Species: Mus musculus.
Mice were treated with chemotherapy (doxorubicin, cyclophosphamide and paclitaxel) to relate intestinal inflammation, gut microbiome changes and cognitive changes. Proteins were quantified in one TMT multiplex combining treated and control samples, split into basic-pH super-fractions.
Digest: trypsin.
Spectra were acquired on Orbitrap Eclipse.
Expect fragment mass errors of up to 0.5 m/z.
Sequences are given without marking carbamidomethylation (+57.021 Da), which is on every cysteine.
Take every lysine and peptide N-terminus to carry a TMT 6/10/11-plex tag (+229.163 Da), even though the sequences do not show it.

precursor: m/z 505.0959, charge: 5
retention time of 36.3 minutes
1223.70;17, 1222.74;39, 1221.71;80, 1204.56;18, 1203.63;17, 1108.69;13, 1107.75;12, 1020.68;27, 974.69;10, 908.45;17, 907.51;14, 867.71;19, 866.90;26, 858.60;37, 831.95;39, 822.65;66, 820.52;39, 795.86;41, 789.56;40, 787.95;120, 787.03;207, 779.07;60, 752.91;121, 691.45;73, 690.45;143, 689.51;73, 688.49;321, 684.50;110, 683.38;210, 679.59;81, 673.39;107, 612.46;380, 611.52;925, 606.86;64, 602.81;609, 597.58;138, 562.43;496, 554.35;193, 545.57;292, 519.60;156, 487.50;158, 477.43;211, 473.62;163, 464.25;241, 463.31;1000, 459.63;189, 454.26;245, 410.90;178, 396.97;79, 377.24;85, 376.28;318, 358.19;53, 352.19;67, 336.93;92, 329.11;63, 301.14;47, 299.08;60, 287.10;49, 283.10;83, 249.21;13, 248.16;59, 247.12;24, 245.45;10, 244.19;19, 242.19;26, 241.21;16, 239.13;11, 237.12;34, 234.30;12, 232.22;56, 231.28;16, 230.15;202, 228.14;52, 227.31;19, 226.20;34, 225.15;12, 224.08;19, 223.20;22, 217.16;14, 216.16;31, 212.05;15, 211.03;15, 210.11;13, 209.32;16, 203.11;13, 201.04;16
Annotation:
- y2²⁺, 232.22
- b1, 329.11
- y1-H2O, 358.19
- y1, 376.28
- y1 M+1, 377.24
- b6²⁺, 410.90
- b7²⁺, 454.26
- y2, 463.31
- y2 M+1, 464.25
- b9²⁺, 554.35
- y3, 562.43
- y11²⁺, 602.81
- b10²⁺, 611.52
- y4-NH3, 673.39
- b12-H2O²⁺, 679.59
- b5, 683.38
- b5 M+1, 684.50
- b12²⁺, 688.49
- y4, 690.45
- y4 M+1, 691.45
- b14²⁺, 752.91
- b15-H2O²⁺, 787.03
- y5, 789.56
- b15²⁺, 795.86
- b6, 820.52
- b16-H2O²⁺, 822.65
- b16²⁺, 831.95
- b17²⁺, 866.90
- b8, 1020.68
- b10, 1221.71
- b10 M+1, 1222.74
Best candidate: VLLGAHSLSNPGAGSAAVQVSK
P(correct): 99%
Next best: -
Molecular formula: C105[13C]8H191N29[15N]2O33
Species: Mus musculus
Precursor neutral mass: 2520.443 Da
Order taken from the database: L2-A5, A13-G14